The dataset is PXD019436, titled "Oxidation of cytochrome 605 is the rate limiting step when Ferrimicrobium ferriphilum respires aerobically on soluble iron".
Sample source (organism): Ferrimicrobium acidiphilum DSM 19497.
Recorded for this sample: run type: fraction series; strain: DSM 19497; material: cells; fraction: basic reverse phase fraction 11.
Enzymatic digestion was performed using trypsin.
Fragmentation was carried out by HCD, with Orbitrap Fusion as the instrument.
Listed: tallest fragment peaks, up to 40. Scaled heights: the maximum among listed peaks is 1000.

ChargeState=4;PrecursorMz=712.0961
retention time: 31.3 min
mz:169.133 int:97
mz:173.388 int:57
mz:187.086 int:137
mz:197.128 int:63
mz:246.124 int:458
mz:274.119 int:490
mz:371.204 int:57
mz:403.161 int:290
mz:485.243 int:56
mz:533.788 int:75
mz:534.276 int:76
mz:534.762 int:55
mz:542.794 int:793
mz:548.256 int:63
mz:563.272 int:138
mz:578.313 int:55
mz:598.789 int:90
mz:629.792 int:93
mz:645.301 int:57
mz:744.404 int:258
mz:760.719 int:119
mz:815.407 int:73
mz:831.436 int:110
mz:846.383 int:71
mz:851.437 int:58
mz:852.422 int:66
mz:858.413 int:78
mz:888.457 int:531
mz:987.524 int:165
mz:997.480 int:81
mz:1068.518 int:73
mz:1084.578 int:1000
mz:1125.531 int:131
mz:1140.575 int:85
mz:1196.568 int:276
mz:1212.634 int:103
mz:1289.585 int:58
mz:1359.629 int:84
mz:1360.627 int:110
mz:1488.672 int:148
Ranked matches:
#1 SWQ[Deamidated]YPAVGHTVN[Deamidated]GYAGAPVGSPIYHSK (fairly confident)
Modified residues: deamidation on Q3 and deamidation on N12
Molecular formula: C131H185N33O39
Monoisotopic mass: 2844.3507 Da
Mass error: +1.6 ppm
Matched intensity: 69%
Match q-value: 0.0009
Source protein: Uncharacterized protein (FEAC_15460, A0A0D8FV03)
Position in protein: 41-67
Species: Ferrimicrobium acidiphilum
Fragment annotation: PV-CO internal (169.133); PV internal (197.128); a2 (246.124); b2 (274.119); y3 (371.204); b3 (403.161); y10-H2O^2 (533.788); y10^2 (542.794); y11^2 (578.313); y6 (744.404); y23^3 (760.719); y7 (831.436); y8 (888.457); y9 (987.524); y10 (1084.578); y23^2 (1140.575); y12 (1212.634)